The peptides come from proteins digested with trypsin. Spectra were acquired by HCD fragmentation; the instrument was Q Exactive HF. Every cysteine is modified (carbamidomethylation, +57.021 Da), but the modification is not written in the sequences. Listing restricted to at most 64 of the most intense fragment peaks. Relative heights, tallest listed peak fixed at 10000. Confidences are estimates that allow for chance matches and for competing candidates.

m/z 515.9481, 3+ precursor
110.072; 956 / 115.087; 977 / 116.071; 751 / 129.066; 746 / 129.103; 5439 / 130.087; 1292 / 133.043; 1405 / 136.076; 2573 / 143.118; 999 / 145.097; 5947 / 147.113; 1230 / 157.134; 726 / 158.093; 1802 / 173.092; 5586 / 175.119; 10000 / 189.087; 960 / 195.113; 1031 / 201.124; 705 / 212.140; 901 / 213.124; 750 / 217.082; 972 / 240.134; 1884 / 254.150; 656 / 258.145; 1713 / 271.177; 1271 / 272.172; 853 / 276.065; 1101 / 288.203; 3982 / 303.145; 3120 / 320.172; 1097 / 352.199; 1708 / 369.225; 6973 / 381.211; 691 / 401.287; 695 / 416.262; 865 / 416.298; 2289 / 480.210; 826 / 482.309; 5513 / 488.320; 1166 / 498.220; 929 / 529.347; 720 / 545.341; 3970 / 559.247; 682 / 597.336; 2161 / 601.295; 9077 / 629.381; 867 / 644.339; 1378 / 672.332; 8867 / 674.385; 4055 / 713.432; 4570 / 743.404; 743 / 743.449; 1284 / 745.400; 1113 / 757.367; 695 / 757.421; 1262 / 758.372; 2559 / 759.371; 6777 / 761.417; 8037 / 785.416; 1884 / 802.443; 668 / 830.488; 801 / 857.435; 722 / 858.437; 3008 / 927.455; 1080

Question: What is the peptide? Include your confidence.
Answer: IDRTDAISEEKLR
How sure: very high, 99%

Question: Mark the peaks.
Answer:
175.119: y1 +R
288.203: y2 +L
416.298: y3 +K
545.341: y4 +E
674.385: y5 +E
761.417: y6 +S
381.211: y6 2+
601.295: b5
672.332: b6 +A
785.416: b7 +I
158.093: y1-NH3
271.177: y2-NH3
743.404: y6-H2O
201.124: a2
644.339: a6
757.421: a7
Probably mixed in: TAVCDIPPR, charge 2, m/z 514.77; its peaks: b2 173.092, y2 272.172, y3 369.225, y4 482.309, y5 597.336, y6 757.367